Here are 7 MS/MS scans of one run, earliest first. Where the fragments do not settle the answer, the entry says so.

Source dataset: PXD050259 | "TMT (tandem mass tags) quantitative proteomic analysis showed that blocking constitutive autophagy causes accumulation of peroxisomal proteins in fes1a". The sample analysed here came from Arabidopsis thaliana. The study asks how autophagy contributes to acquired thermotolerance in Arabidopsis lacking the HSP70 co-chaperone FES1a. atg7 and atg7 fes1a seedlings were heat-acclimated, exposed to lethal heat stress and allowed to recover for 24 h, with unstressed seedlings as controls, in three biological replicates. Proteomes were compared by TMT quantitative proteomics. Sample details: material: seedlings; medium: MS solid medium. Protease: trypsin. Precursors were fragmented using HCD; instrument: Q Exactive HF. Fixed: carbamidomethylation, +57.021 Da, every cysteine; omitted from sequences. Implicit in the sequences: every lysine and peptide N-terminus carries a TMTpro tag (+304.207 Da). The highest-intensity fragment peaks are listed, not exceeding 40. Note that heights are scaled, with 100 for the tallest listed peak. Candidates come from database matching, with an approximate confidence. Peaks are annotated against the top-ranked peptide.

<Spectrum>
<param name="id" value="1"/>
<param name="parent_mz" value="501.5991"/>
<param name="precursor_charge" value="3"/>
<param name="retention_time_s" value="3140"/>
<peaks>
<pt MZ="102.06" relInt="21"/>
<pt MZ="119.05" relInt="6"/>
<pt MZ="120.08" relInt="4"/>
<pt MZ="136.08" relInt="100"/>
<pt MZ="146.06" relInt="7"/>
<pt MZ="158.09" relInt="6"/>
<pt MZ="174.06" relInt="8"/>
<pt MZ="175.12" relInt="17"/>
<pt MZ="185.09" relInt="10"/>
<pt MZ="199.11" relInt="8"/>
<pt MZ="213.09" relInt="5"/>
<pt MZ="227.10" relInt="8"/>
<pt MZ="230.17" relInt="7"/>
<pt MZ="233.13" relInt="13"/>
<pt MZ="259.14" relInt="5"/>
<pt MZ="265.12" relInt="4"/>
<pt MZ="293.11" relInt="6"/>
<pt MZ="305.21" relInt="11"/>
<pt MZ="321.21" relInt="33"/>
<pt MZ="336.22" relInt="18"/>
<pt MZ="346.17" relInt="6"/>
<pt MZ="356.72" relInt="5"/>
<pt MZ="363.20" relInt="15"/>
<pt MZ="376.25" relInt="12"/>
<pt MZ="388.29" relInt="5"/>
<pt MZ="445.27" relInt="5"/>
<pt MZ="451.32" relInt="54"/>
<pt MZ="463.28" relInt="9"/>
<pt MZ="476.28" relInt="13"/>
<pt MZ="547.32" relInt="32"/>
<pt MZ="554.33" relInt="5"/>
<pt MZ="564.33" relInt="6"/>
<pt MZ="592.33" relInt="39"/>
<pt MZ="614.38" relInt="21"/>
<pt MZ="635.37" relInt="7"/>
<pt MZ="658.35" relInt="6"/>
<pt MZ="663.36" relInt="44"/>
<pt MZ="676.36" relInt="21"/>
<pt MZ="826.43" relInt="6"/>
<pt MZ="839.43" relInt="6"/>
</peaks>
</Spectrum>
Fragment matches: E immonium at 102.06, Y immonium at 136.08, y(1)-NH3 at 158.09, y(1) at 175.12, y(2)-NH3 at 259.14, int. YE-CO at 265.12, int. YE at 293.11, intact tag at 305.21, y(3)-NH3 at 346.17, y(3) at 363.20, b(1) at 376.25, b(2)-H2O at 445.27, b(2) at 463.28, y(4) at 476.28, y(5) at 547.32, a(3) at 564.33, b(3) at 592.33, a(4) at 635.37, y(6)-H2O at 658.35, b(4) at 663.36, y(6) at 676.36, b(5) at 826.43, y(7) at 839.43
Proposed sequence: ASEAYEALSTR selected as M+1 (confidence 0.99)
PTMs: only the fixed ones
Intensity explained: 65%
Bonds covered: 9 of 10
Observed mass: 1501.775 Da (M+1 peak)

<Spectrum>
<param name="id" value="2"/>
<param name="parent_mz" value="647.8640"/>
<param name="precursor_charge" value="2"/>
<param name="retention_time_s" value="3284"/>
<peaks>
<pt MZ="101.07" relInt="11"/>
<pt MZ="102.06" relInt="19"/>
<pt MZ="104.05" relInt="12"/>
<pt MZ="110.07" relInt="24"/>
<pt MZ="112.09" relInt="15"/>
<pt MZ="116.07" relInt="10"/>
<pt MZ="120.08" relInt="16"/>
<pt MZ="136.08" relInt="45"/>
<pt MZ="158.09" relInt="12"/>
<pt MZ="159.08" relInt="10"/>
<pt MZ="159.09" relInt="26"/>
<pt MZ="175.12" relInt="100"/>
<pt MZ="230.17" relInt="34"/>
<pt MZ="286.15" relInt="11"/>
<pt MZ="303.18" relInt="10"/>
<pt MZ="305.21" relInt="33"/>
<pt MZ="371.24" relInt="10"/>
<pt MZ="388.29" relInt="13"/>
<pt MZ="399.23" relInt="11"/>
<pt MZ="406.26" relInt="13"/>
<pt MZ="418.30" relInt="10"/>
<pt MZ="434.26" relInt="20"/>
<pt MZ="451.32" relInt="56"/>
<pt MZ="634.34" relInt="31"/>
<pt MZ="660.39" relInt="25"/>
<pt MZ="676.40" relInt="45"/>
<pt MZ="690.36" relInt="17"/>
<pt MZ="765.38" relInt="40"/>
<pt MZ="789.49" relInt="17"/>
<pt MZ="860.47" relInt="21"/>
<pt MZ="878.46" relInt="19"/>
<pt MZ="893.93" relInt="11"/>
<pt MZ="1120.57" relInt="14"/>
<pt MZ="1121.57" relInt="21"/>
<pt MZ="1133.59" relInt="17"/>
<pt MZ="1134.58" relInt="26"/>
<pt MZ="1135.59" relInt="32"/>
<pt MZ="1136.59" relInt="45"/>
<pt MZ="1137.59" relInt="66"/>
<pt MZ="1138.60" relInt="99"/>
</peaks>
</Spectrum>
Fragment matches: Q immonium at 101.07, E immonium at 102.06, M immonium at 104.05, R-NH3 immonium at 112.09, y(1)-NH3 at 158.09, y(1) at 175.12, y(2)-NH3 at 286.15, y(2) at 303.18, intact tag at 305.21, y(3)-NH3 at 399.23, a(1) at 406.26, b(1) at 434.26, b(3) at 634.34, y(5) at 660.39, b(4) at 765.38, y(7) at 860.47, b(5) at 878.46
Proposed sequence: EAEMILQR selected as M+1 (confidence 0.99)
PTMs: only the fixed ones
Intensity explained: 38%
Bonds covered: 6 of 7
Observed mass: 1293.713 Da (M+1 peak)

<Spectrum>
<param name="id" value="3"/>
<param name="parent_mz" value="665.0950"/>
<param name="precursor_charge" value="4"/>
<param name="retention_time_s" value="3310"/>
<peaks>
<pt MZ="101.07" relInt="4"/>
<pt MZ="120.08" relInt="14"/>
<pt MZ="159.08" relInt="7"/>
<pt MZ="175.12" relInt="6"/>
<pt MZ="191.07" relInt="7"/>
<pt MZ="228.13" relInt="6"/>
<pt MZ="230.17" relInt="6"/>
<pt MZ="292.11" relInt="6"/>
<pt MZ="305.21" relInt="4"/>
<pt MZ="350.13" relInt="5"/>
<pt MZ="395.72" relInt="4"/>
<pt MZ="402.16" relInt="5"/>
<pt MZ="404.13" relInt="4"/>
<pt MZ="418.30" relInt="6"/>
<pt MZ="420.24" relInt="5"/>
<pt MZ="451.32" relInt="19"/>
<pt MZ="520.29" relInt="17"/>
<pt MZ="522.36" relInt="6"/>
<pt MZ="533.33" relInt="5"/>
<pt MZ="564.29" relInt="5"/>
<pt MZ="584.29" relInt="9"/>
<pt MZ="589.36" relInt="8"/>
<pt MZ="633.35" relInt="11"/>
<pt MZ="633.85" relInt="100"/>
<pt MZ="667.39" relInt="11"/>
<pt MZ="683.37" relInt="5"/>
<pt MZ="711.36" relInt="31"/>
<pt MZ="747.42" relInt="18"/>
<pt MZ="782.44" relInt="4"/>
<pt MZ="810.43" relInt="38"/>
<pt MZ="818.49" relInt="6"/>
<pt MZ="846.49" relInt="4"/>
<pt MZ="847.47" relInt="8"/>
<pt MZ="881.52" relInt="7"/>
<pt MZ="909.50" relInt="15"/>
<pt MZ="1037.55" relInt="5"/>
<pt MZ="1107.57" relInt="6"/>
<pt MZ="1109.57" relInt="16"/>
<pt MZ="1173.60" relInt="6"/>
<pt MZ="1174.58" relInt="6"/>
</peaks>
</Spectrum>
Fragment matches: Q immonium at 101.07, intact tag at 305.21, b(1) at 418.30, y(1) at 451.32, b(2) at 533.33, y(9)++ at 633.85
Proposed sequence: IDQEAAASDGQSGVSDELQK selected as M+1 (confidence 0.50)
Observed mass: 2656.351 Da (M+1 peak)

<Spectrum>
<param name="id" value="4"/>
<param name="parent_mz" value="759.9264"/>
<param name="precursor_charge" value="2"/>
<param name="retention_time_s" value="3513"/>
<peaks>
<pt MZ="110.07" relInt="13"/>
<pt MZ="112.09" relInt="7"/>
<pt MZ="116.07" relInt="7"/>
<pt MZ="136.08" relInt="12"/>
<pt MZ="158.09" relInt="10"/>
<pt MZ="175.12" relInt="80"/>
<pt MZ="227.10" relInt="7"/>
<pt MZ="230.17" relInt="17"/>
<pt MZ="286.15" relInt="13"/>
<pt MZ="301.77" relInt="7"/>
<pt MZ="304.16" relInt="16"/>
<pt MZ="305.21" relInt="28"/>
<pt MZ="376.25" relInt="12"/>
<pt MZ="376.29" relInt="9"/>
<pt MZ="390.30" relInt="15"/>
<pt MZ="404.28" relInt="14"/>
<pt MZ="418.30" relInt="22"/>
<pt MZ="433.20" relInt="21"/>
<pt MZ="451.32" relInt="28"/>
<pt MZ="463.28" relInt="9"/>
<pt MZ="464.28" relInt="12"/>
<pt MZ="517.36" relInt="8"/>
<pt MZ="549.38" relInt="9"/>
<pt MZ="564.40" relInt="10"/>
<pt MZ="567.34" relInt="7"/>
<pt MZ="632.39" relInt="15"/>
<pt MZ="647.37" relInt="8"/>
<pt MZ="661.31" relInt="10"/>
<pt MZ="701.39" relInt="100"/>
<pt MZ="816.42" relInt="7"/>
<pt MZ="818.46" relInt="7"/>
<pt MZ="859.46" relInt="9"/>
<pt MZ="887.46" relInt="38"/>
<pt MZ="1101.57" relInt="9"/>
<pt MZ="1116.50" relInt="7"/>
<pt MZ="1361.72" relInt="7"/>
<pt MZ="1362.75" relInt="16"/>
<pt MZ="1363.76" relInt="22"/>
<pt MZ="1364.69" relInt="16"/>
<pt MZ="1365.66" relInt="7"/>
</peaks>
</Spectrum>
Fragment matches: R-NH3 immonium at 112.09, y(1)-NH3 at 158.09, y(1) at 175.12, intact tag at 305.21, a(1) at 390.30, b(1) at 418.30, b(2) at 517.36, b(3) at 632.39, y(6) at 701.39, y(7) at 816.42, b(5) at 818.46, y(8) at 887.46
Proposed sequence: IVDAN(deam)GQILDR (confidence 0.99)
PTMs: deamidation on N5
Intensity explained: 50%
Bonds covered: 6 of 10
Observed mass: 1517.838 Da

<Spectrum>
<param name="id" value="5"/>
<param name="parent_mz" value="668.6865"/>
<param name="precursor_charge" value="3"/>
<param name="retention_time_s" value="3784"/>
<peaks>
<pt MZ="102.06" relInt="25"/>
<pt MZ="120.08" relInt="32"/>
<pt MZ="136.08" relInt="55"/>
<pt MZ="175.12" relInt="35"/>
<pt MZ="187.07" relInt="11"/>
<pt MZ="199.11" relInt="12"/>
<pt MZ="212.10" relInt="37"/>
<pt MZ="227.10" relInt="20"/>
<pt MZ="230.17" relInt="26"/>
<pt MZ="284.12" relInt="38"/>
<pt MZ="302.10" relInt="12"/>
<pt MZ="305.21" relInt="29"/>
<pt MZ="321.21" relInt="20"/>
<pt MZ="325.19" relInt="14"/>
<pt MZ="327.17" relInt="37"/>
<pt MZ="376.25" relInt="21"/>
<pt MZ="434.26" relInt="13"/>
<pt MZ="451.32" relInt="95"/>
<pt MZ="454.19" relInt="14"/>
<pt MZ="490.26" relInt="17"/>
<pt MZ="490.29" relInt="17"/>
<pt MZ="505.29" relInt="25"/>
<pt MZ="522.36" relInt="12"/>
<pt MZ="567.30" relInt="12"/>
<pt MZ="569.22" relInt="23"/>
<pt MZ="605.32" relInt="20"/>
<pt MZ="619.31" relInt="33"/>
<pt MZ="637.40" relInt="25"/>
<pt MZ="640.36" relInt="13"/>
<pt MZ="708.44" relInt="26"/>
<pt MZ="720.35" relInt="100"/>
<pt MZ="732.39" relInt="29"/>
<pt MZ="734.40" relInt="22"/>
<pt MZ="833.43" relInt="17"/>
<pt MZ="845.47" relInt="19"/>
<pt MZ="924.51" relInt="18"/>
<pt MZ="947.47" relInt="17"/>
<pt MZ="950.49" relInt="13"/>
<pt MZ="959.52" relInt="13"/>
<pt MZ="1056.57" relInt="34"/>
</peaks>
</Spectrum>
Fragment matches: E immonium at 102.06, y(1) at 175.12, intact tag at 305.21, int. INP at 325.19, b(1) at 376.25, y(4) at 490.26, b(2) at 490.29, b(3) at 605.32, y(5) at 619.31, b(4) at 720.35, y(6) at 732.39, b(5) at 833.43, y(7) at 845.47, b(6) at 947.47, y(8) at 959.52, y(9) at 1056.57
Proposed sequence: ANDDINPNLIEVSER selected as M+1 (confidence 0.99)
PTMs: only the fixed ones
Intensity explained: 42%
Bonds covered: 12 of 14
Observed mass: 2003.038 Da (M+1 peak)

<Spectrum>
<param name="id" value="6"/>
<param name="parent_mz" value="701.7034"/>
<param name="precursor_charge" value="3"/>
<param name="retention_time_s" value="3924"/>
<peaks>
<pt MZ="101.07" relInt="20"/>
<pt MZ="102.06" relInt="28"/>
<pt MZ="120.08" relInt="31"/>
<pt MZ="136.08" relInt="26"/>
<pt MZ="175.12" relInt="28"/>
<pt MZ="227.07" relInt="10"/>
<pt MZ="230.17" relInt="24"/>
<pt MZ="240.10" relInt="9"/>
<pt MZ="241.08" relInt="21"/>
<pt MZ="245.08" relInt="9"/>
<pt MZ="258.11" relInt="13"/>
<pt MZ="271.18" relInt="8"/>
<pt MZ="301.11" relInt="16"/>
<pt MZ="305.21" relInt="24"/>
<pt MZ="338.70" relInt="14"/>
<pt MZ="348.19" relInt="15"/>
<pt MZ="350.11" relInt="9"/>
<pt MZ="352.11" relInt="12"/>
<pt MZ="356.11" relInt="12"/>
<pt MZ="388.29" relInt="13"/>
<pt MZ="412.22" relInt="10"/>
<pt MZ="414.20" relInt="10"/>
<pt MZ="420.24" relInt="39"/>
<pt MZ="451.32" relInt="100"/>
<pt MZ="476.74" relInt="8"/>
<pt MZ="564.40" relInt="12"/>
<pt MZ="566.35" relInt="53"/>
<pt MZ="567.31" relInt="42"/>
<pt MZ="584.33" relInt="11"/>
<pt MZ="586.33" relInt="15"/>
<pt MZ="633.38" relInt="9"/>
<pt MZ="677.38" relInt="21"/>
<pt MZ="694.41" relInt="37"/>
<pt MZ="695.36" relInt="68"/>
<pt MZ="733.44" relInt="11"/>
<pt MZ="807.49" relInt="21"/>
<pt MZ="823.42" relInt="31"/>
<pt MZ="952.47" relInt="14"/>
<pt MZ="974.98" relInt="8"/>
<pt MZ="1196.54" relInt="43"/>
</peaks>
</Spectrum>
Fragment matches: Q immonium at 101.07, E immonium at 102.06, F immonium at 120.08, int. ED-H2O at 227.07, int. QE-H2O at 240.10, int. ED at 245.08, int. QE at 258.11, intact tag at 305.21, y(3)-H2O++ at 338.70, b(1) at 420.24, y(1) at 451.32, y(2) at 566.35, b(2) at 567.31, y(3)-NH3 at 677.38, y(3) at 694.41, b(3) at 695.36, y(4) at 807.49, b(4) at 823.42, b(5) at 952.47, b(7) at 1196.54
Proposed sequence: DFQQEEDVIQDK selected as M+1 (confidence 0.99)
PTMs: only the fixed ones
Intensity explained: 69%
Bonds covered: 10 of 11
Observed mass: 2102.088 Da (M+1 peak)

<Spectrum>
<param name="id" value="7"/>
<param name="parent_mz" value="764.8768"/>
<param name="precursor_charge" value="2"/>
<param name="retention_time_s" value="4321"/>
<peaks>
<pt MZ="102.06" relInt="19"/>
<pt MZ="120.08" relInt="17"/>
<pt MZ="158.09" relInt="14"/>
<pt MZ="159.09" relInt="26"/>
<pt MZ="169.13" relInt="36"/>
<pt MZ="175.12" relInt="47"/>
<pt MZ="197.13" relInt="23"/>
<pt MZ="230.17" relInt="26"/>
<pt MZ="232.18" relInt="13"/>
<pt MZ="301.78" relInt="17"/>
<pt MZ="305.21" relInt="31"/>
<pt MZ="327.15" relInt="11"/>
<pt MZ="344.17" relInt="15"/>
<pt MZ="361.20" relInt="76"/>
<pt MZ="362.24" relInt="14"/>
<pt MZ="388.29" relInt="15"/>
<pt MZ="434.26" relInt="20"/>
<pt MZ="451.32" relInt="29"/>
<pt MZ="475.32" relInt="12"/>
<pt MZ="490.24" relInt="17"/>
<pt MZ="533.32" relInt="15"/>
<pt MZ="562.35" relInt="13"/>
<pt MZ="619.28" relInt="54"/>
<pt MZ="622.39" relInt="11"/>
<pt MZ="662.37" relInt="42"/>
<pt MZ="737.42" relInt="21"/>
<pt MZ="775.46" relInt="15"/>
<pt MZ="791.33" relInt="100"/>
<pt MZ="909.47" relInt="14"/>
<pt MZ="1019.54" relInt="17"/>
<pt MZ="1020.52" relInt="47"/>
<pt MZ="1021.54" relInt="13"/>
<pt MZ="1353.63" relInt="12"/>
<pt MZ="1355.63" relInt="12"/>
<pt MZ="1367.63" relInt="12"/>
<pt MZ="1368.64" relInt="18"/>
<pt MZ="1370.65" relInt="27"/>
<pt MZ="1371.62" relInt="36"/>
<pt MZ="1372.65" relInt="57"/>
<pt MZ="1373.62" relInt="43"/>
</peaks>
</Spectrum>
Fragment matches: E immonium at 102.06, F immonium at 120.08, y(1)-NH3 at 158.09, W immonium at 159.09, y(1) at 175.12, intact tag at 305.21, y(2)-NH3 at 344.17, y(2) at 361.20, b(1) at 362.24, b(2) at 475.32, y(3) at 490.24, y(4) at 619.28, b(3) at 622.39, b(4) at 737.42, y(6) at 791.33, b(9) at 1353.63
Proposed sequence: GIFDGDEEWR selected as M+1 (confidence 0.99)
PTMs: only the fixed ones
Intensity explained: 46%
Bonds covered: 8 of 9
Observed mass: 1527.739 Da (M+1 peak)